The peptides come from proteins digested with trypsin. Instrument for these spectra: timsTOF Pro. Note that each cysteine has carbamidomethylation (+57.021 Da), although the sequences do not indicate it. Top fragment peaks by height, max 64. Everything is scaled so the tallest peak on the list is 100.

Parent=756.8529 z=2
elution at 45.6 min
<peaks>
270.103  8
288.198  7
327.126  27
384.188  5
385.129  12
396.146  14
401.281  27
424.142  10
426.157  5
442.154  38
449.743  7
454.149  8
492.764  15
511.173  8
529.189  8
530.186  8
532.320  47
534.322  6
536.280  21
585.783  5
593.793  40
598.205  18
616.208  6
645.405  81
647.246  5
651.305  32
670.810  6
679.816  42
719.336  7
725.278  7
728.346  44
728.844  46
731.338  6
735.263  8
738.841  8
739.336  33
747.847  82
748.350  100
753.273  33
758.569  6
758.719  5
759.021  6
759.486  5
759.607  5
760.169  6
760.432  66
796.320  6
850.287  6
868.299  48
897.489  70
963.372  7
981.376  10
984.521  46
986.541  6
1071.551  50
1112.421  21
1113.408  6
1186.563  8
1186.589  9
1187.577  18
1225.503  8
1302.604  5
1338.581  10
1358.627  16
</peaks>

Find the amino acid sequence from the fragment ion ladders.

Precursor m/z = 756.8529, charge = 2+, neutral mass = 1511.691 Da.

From the C-terminus, the y series, with water plus one proton (19.018) as its origin:
y2 288.198: +269.180 = a gap that may be L/I + R (this step gives no order)
y3 401.281: +113.083 = L/I
y4 532.320: +131.039 = M
y5 645.405: +113.085 = L/I
y6 760.432: +115.027 = D
y7 897.489: +137.057 = H
y8 984.521: +87.032 = S
y9 1071.551: +87.030 = S
y ion 1358.627: +287.076 = an unread stretch
Intact peptide (MH+) less the final y ion: 154.07 = a gap that may be G + P (this step gives no order)

b ladder, read from the N-terminal end, beginning with a proton (1.007):
b ion 327.126: +326.119 = a mass that would fit Y + Y
b ion 442.154: +115.028 = D
b ion 529.189: +87.035 = S
b ion 753.273: +224.084 = a gap that may be H + S (this step gives no order)
b ion 868.299: +115.026 = D
b ion 981.376: +113.077 = L/I
b ion 1112.421: +131.045 = M
b ion 1225.503: +113.082 = L/I
b ion 1338.581: +113.078 = L/I
From: last b ion; to: whole peptide (MH+ - H2O); difference: 156.11 = R

From b 327.126, y 1358.627 and the neutral mass: 172.05 = a gap that may be D + G (this step gives no order)

These steps get as far as <gap 154.07><gap 172.05>DSSHDLMLLR, leaving the gaps open. L stands for leucine or isoleucine, which have the same mass.

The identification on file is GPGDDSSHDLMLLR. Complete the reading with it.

GP accounts for the 154.07 gap (calc. 154.074).
GD accounts for the 172.05 gap (calc. 172.048).
The peptide's calculated mass is 1511.704 Da.

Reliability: almost certain
Marked peaks: y2 288.198, b4 327.126, int(PGDD) 385.129, y3 401.281, b5-H2O 424.142, b5 442.154, y8++ 492.764, b6-H2O 511.173, b6 529.189, y4 532.320, y9++ 536.280, y10++ 593.793, b7-H2O 598.205, y5 645.405, y11++ 651.305, y12-H2O++ 670.810, y12++ 679.816, y13-H2O++ 719.336, a8 725.278, y13++ 728.346, y13++ isotope 728.844, b8-H2O 735.263, precursor-H2O++ 747.847, precursor-H2O++ isotope 748.350, b8 753.273, y6 760.432, b9-H2O 850.287, b9 868.299, y7 897.489, b10-H2O 963.372, b10 981.376, y8 984.521, y9 1071.551, b11 1112.421, b12 1225.503, b13 1338.581, y12 1358.627